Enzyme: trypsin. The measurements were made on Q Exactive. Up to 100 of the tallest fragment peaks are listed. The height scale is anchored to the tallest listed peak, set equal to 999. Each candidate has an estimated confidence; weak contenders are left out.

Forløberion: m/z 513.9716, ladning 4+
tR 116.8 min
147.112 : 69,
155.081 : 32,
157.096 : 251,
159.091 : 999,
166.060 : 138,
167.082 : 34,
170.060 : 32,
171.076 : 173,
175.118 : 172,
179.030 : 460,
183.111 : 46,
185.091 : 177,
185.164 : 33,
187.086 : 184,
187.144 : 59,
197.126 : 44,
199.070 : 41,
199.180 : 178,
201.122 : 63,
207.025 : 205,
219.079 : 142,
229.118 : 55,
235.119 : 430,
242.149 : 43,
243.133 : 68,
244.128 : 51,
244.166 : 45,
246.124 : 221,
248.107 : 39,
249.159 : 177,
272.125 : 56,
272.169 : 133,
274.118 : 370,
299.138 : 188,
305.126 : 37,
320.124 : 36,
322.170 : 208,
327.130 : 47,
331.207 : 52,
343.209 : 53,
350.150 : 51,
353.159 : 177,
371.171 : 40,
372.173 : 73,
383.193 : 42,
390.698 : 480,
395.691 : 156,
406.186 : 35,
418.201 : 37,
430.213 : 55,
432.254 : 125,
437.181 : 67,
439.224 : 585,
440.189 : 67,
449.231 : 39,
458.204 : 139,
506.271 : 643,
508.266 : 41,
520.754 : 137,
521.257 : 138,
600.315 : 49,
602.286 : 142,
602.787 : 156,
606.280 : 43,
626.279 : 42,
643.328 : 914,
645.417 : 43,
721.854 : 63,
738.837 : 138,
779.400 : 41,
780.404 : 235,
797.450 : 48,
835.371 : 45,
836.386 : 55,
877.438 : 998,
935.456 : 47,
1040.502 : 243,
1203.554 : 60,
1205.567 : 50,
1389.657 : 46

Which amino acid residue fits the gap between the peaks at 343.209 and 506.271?
The peaks are 163.062 apart, matching tyrosine (Y) with residue mass 163.063.

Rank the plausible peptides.
  GC[Methylthio]PSWSWYYPHHYAPR	near certain

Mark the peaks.
* 175.118 = y1
* 272.169 = y2
* 343.209 = y3
* 506.271 = y4
* 643.328 = y5
* 322.170 = y5++
* 390.698 = y6++
* 877.438 = y7
* 439.224 = y7++
* 1040.502 = y8
* 520.754 = y8++
* 1203.554 = y9
* 602.286 = y9++
* 1389.657 = y10
* 738.837 = y11++
* 207.025 = b2
* 179.030 = a2
* 157.096 = int. PS-CO
* 167.082 = int. PS-H2O
* 185.091 = int. PS
* 235.119 = int. PH
* 246.124 = int. SW-CO
* 274.118 = int. SW
* 299.138 = int. YY-CO
* 327.130 = int. YY
* 350.150 = int. WY
* 353.159 = int. PSW-H2O
* 371.171 = int. PSW
* 437.181 = int. SWY
* 458.204 = int. PSWS
* 606.280 = int. PHHYA
* 159.091 = imm. W
* 521.257 = y8++ iso1
* 602.787 = y9++ iso1

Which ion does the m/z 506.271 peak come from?
m/z 506.271: y4, the last 4 residues (YAPR), charge 1+.

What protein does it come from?
5'-3' exoribonuclease 1 (XRN1, P22147), residues 551 to 566.

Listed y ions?
y1, y2, y3, y4, y5, y6, y7, y8, y9, y10 and y11.

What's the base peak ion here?
At m/z 159.091: imm. W, corresponding to the immonium ion of tryptophan.